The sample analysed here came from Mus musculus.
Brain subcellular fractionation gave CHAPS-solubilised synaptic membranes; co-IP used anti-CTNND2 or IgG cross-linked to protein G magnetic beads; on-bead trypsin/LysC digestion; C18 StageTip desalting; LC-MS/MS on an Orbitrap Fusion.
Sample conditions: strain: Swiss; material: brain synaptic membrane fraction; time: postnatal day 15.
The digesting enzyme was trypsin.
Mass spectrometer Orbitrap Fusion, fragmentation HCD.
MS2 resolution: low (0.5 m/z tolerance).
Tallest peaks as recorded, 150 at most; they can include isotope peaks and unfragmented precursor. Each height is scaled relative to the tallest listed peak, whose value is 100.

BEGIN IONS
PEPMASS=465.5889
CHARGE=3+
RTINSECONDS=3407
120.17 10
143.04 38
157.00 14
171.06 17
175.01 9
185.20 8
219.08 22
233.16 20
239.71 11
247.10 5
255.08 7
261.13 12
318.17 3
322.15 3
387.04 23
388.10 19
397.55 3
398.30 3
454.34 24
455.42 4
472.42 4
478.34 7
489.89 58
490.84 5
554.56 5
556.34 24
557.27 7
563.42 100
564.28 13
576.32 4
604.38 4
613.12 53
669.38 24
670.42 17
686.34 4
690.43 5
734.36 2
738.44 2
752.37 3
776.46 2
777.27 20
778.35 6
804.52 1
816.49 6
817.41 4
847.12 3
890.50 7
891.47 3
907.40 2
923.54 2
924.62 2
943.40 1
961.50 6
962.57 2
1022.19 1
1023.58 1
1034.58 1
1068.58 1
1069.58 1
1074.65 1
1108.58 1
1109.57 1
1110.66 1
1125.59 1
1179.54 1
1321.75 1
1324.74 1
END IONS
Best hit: GLVFAISNDRFR 99%
Formula: C63H99N19O17; Calculated monoisotopic mass: 1393.7466 Da; Precursor mass error: -1.3 ppm; Intensity explained: 63%; Bond coverage: 9 of 11; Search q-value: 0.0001
Explained peaks:
ion	m/z
Imm-F	120.17
a2	143.04
y1-H2O	157.00
b2	171.06
y1	175.01
y3^2	239.71
y2	322.15
y6^2	397.55
y7^2	454.34
y3	478.34
y8^2	489.89
y9^2	563.42
y4-NH3	576.32
y10^2	613.12
y11^2	669.38
y5-NH3	690.43
y6-NH3	777.27
y6-NH3 13C	778.35
y7-NH3	890.50
y7-NH3 13C	891.47
y7	907.40
y8-NH3	961.50
y8-NH3 13C	962.57
y9	1125.59